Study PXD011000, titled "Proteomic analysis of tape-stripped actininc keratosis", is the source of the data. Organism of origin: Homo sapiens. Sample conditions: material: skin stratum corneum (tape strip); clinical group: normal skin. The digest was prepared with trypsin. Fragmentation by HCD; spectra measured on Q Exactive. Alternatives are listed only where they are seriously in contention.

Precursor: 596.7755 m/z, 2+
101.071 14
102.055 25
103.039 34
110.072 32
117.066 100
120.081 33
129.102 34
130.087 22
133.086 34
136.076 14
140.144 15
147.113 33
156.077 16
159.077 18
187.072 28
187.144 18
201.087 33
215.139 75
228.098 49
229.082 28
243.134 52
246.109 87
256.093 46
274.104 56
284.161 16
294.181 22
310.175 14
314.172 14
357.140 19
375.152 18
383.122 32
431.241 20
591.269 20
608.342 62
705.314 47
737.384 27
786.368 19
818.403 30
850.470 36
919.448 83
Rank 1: [+57.0215]-SETINC[+57.0215]HFK
Est. probability: 70%
Alternatives: SE[+57.0215]TINC[+57.0215]HFK 5%
Neutral mass: 1191.536 Da
Identified fragments for the leading candidate: {"147.11": "y1", "294.18": "y2", "431.24": "y3", "591.27": "y4", "705.31": "y5", "818.40": "y6", "919.45": "y7", "274.10": "b2", "375.15": "b3", "129.10": "y1-H2O", "130.09": "y1-NH3", "256.09": "b2-H2O", "357.14": "b3-H2O", "117.07": "a1", "246.11": "a2", "187.14": "int(TI-CO)", "215.14": "int(TI)", "102.06": "imm E", "110.07": "imm H", "120.08": "imm F"}